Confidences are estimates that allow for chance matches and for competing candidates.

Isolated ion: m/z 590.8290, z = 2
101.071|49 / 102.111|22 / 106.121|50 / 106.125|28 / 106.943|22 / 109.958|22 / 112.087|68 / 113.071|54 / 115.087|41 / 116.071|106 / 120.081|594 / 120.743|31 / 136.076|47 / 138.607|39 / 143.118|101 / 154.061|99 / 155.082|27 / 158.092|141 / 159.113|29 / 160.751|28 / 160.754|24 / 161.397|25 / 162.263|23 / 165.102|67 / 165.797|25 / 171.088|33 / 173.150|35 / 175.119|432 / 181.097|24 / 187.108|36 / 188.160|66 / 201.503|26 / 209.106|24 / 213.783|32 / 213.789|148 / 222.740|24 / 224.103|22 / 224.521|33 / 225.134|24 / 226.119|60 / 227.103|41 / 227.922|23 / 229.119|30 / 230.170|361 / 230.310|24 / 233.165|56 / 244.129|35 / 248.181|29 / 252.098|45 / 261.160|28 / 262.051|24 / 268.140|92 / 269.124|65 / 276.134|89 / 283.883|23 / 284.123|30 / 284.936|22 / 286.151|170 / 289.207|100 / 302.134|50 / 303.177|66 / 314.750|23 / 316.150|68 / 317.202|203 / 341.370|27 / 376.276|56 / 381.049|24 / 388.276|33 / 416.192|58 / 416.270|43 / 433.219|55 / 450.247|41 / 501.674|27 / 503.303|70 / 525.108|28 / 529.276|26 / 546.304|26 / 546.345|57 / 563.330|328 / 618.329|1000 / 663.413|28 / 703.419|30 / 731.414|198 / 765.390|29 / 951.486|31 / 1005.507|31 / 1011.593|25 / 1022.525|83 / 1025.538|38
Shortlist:
1. [TMT6plex]-SVSDLFQR	99%
Modifications: a TMT 6/10/11-plex tag on the N-terminus
Calculated mass: 1179.6451 Da
Error: -1.4 ppm
Share of listed intensity explained: 65%
Neutral mass: 1179.643 Da
Residues whose order the peaks leave open: none
Interpreted peaks: 101.071 -> Imm-Q, 112.087 -> Imm-R-NH3, 120.081 -> Imm-F, 158.092 -> y_1-NH3, 159.113 -> int(VS-CO), 175.119 -> y_1, 187.108 -> int(VS), 229.119 -> int(DL), 230.170 -> intact tag, 233.165 -> int(LF-CO), 261.160 -> int(LF), 276.134 -> int(FQ), 284.123 -> int(VSD-H2O), 286.151 -> y_2-NH3, 289.207 -> a_1, 302.134 -> int(VSD), 303.177 -> y_2, 316.150 -> int(SDL), 317.202 -> b_1, 388.276 -> a_2, 416.270 -> b_2, 433.219 -> y_3-NH3, 450.247 -> y_3, 503.303 -> b_3, 546.304 -> y_4-NH3, 563.330 -> y_4, 618.329 -> b_4, 703.419 -> a_5, 731.414 -> b_5, 765.390 -> y_6

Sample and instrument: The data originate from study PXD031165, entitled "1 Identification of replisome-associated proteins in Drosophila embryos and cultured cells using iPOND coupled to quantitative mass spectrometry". This one is from Drosophila melanogaster. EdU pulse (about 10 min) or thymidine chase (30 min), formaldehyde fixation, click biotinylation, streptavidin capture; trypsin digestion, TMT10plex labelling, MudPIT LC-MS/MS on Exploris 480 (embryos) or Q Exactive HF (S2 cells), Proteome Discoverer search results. Sample details: material: whole embryos; time: 3-5 h after egg laying (post-MZT); extract: iPOND streptavidin pull-down of EdU-labelled nascent chromatin; multiplexed conditions: EdU pulse and thymidine chase replicates. Proteins were subjected to digestion with trypsin. Which fragmentation method? HCD.